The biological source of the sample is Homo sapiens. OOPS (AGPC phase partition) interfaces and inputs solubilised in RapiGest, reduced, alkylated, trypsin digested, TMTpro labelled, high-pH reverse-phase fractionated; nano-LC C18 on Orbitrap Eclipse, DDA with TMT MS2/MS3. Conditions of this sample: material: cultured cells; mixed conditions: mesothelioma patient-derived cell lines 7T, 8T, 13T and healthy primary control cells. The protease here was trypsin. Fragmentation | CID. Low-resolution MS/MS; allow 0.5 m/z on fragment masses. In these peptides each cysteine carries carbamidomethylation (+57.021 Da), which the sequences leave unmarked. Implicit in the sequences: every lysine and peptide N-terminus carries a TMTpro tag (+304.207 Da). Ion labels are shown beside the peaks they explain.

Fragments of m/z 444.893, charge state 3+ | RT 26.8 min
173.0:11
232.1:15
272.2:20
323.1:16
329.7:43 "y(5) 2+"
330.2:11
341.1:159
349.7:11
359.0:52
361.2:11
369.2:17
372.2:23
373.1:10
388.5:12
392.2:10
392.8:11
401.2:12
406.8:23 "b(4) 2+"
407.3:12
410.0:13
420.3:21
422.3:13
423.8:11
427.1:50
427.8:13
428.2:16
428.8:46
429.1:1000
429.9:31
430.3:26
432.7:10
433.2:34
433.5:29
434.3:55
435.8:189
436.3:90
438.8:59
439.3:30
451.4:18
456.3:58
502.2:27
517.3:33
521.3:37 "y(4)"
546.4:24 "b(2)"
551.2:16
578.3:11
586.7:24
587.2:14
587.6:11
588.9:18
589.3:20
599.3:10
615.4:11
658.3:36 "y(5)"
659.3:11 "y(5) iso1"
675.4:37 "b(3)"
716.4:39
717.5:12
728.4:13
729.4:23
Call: QIEHCEGR
Posterior probability: 90%
Alternatives: -
Calculated mass: 1331.6577 Da | Share of listed intensity explained: 8% | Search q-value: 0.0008 | Protein's organism: Homo sapiens